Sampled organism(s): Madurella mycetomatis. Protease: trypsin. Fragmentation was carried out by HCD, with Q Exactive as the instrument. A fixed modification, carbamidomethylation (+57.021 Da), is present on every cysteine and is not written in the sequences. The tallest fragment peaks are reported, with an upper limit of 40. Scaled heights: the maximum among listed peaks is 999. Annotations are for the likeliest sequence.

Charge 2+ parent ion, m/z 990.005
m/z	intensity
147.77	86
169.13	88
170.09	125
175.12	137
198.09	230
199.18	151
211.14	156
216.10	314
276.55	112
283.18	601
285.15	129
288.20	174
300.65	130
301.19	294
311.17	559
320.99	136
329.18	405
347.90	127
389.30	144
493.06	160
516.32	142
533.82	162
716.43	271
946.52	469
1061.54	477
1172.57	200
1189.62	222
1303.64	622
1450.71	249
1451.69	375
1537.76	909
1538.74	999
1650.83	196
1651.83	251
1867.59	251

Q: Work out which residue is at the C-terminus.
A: That is arginine (R).

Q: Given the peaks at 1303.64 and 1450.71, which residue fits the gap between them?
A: A gap of 147.07 fits phenylalanine (F), residue mass 147.07.

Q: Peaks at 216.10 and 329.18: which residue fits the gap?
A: The spacing of 113.08 matches leucine or isoleucine (L/I), whose residue mass is 113.08.

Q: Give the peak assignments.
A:
ion	m/z
y1	175.12
y2	288.20
y4	516.32
y6	716.43
y8	946.52
y9	1061.54
y10	1189.62
y11	1303.64
y12	1450.71
y13	1537.76
y14	1650.83
b3	216.10
b4	329.18
y10-NH3	1172.57
b3-H2O	198.09
b4-H2O	311.17
a4	301.19
y14 isotope	1651.83

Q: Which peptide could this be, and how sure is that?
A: GGTIISFNQDTESLEVIR
Confidence: 99%

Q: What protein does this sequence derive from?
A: 5-methylthioadenosine/S-adenosylhomocysteine deaminase (MMYC01_209063, A0A175VRM6), residues 28 to 45.

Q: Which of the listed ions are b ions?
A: b3 and b4.

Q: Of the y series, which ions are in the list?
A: y1, y2, y4, y6, y8, y9, y10, y11, y12, y13 and y14.

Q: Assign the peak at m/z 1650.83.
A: The signal at m/z 1650.83 corresponds to y14, namely the last 14 residues (ISFNQDTESLEVIR), charge 1+.